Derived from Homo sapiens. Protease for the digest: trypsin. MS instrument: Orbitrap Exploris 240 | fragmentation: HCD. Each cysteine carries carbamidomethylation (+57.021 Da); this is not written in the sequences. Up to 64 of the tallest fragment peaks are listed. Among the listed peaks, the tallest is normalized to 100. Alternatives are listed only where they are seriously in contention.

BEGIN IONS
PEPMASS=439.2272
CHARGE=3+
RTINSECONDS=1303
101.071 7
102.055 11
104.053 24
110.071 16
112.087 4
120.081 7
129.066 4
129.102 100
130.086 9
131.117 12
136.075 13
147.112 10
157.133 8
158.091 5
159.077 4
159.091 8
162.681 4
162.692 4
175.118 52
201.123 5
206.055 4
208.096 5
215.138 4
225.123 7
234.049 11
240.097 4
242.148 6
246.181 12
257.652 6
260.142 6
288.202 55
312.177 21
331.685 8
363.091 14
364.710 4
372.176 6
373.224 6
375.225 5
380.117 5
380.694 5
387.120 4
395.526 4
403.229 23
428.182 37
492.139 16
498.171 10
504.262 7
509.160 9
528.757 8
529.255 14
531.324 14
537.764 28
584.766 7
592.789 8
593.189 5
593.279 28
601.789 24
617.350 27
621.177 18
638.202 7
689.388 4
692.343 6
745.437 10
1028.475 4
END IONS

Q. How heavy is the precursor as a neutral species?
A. 1314.660 Da, calculated as (m/z − 1.00728) × 3.

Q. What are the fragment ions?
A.
175.12 y1+
312.18 y2+
380.69 y5++
537.76 y7++
601.79 y8++
242.15 b2+
158.09 y1-NH3+
372.18 y5-NH3++
528.76 y7-H2O++
529.26 y7-NH3++
592.79 y8-H2O++
593.28 y8-NH3++
225.12 b2-NH3+
101.07 imm(Q)
102.06 imm(E)
110.07 imm(H)
112.09 imm(R-NH3)
136.08 imm(Y)
159.09 imm(W)

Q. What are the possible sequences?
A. LQQWYREHR
Est. probability: 0.98

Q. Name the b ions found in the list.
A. b2.

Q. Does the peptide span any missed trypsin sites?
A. Yes: after R6 (1 in all).

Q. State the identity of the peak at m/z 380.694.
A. Ion: y5++. m/z: 380.694. Corresponds to the last 5 residues (YREHR), charge 2+.

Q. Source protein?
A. Glucose-6-phosphate isomerase (GPI, P06744), residues 13 to 21.